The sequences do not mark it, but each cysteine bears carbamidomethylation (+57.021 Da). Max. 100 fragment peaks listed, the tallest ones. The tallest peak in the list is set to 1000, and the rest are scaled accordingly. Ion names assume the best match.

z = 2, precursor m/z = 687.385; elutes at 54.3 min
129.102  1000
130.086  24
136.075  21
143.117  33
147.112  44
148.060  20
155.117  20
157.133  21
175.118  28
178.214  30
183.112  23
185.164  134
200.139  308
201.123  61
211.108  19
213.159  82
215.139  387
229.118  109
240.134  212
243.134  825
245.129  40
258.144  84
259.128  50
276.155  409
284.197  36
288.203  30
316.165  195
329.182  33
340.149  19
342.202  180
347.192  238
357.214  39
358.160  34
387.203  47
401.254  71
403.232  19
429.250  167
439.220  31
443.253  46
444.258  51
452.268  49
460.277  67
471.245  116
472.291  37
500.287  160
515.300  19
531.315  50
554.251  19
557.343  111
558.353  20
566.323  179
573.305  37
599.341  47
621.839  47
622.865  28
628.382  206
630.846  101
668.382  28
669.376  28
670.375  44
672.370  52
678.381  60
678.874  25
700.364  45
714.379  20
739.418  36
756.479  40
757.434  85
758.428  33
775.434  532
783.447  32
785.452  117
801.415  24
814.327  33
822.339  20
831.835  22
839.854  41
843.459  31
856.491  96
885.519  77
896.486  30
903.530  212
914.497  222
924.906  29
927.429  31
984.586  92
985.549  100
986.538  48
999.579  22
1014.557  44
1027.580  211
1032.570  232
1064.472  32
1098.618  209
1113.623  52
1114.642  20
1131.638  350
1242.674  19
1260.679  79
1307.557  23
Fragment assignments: y1 148.060; internal AK 200.139; internal EV-CO 201.123; internal EV-H2O 211.108; a2 215.139; internal EV 229.118; b2 243.134; internal PF 245.129; y2-H2O 258.144; y2-NH3 259.128; y2 276.155; internal PFA 316.165; y3-H2O 329.182; internal EVE-H2O 340.149; b3 342.202; y3 347.192; internal VEK 357.214; internal EVE 358.160; internal FAIA 403.232; internal PFAI 429.250; y4-NH3 443.253; internal KPFA 444.258; y8^2+ 452.268; y4 460.277; b4 471.245; internal PFAIA 500.287; y5 531.315; y10^2+ 566.323; b5 599.341; y11-H2O^2+ 621.839; internal PFAIAK 628.382; y11^2+ 630.846; y6 678.381; precursor-NH3^2+ 678.874; y7 775.434; b7 843.459; y8-H2O 885.519; b8-H2O 896.486; y8 903.530; b8 914.497; a9 999.579; y9-H2O 1014.557; b9 1027.580; y9 1032.570; b10 1098.618; y10-H2O 1113.623; y10 1131.638; y11-H2O 1242.674; y11 1260.679
Match: IEVEKPFAIAKE (prob. 99%)
Mods: none
Calculated mass: 1372.7602 Da
Explained intensity: 67%
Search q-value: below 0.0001
Protein: Peptidyl-prolyl cis-trans isomerase B (PPIB, P23284)
Organism: Homo sapiens
Measured neutral mass: 1372.755 Da
Stretches of unproven order: none
Probably mixed in: VLAVNQENEHLMEDYEK (3+), giving y1 147.112; b2 213.159; b3 284.197; y3 439.220; y6 814.327; y8 1064.472; y10 1307.557

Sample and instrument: The sample material stems from Homo sapiens. Recorded for this sample: material: retinal pigment epithelium, organelle-enriched fraction; clinical group: early AMD (Minnesota Grading System stage 2). Enzyme: trypsin. Source instrument: Orbitrap Fusion Lumos.